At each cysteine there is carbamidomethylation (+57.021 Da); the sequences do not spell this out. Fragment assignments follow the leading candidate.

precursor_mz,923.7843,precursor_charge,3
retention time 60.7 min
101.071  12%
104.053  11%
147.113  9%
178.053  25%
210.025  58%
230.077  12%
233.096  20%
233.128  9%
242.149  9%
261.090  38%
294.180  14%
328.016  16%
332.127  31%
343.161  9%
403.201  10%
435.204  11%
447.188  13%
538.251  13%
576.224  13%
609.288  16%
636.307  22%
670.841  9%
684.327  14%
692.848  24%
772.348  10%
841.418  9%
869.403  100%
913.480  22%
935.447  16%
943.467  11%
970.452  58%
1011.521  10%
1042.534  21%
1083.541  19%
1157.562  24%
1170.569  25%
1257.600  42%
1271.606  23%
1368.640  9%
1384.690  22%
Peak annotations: 147.11 = y1, 294.18 = y2, 538.25 = y4, 609.29 = y5, 772.35 = y6, 869.40 = y7, 435.20 = y7(2+), 970.45 = y8, 1083.54 = y9, 1170.57 = y10, 1257.60 = y11, 261.09 = b2, 332.13 = b3, 943.47 = b8, 1042.53 = b9, 1157.56 = b10, 1271.61 = b11, 636.31 = b11(2+), 1384.69 = b12, 692.85 = b12(2+), 1368.64 = y12-NH3, 233.10 = a2, 230.08 = internal DN, 242.15 = internal LQ, 343.16 = internal ENV, 447.19 = internal PYAD, 101.07 = Imm-Q, 104.05 = Imm-M
Sequence: MEAVLRENVDNLQSSLTPYADEFK
How sure: confident, 99%
Elemental formula: C120H189N31O42S
Precursor error: -0.6 ppm
Cleavages seen: 17 of 23
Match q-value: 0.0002
Protein's organism: Felis catus
Precursor neutral mass: 2768.331 Da
Order not shown by the fragments: M1-E2, V4-N8, D21-E22

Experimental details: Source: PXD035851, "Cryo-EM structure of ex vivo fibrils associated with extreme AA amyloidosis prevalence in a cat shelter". Source species: Felis catus. Sample details: strain: domestic short hair; material: kidney; health: AA amyloidosis with renal failure; setting: animal shelter. Protease used: trypsin. Spectra were acquired by HCD fragmentation; the instrument was Q Exactive.